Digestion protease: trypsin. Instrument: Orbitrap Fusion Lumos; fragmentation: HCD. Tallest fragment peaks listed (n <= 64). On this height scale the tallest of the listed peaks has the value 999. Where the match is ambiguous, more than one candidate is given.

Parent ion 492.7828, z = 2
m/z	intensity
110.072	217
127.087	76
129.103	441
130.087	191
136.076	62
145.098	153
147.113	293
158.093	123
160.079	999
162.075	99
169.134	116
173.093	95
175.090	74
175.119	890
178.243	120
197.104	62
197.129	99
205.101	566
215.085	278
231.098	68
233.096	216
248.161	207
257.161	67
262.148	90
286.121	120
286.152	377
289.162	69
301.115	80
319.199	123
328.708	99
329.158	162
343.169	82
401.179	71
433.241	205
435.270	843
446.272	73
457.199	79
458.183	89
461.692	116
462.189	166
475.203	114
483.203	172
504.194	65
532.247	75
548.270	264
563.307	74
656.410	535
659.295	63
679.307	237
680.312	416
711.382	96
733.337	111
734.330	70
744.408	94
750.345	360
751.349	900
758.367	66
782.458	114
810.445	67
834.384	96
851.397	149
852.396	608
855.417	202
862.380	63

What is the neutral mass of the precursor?
983.551 Da, obtained as 2 × (m/z − 1.00728).

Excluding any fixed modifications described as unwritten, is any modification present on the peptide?
No modification to report.

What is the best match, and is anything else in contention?
DGRPLATVR
Conf.: 0.95

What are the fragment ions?
y1-NH3 = 158.093, y1 = 175.119, y2-NH3 = 257.161, y6^2 = 328.708, b3 = 329.158, y8^2 = 435.270, y4 = 446.272, y6 = 656.410, b7 = 711.382, a8 = 782.458, b8 = 810.445
Probable co-eluting peptide: MTAMDNATK/2 at m/z 491.72, with y1 = 147.113, b2 = 233.096, y2 = 248.161, y3 = 319.199, y4 = 433.241, y5 = 548.270, y6 = 679.307, y7 = 750.345, y8 = 851.397